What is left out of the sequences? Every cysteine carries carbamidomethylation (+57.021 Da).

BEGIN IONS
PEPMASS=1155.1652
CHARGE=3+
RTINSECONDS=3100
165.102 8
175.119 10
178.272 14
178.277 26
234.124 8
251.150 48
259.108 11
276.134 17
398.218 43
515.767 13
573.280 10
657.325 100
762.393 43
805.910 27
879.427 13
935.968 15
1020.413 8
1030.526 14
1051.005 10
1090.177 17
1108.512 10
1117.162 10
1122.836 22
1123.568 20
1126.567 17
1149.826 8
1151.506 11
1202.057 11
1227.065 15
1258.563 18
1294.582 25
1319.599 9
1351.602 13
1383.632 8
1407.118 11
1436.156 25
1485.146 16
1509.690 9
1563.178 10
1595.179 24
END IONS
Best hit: FQDDEQNAGEDDNDIM[Oxidation]SPLPADEEAELQRR
Estimated confidence: probable
Modified residues: oxidation on M16 | Theoretical neutral mass: 3462.4754 Da | Mass error: -0.5 ppm | Matched intensity: 39% | Cleavages seen: 10 of 29 | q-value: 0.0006
What each peak is:
- 175.119: y1
- 259.108: b2-NH3
- 276.134: b2
- 515.767: y8++
- 573.280: y9++
- 657.325: y11++
- 762.393: y13++
- 805.910: y14++
- 879.427: y15++
- 935.968: y16++
- 1030.526: y8
- 1258.563: y22++

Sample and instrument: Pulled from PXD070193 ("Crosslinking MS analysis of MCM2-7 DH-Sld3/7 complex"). The analysed material came from Saccharomyces cerevisiae. Sample conditions: run type: fraction series; material: purified MCM2-7 double hexamer-Sld3/Sld7 protein complex; treatment: BS3 crosslinking; dose: 5 mM BS3; extract: tryptic peptides, size exclusion enriched crosslinked peptides; fraction: SEC fraction 8. The proteins underwent trypsin digestion. Instrument: Orbitrap Fusion Lumos.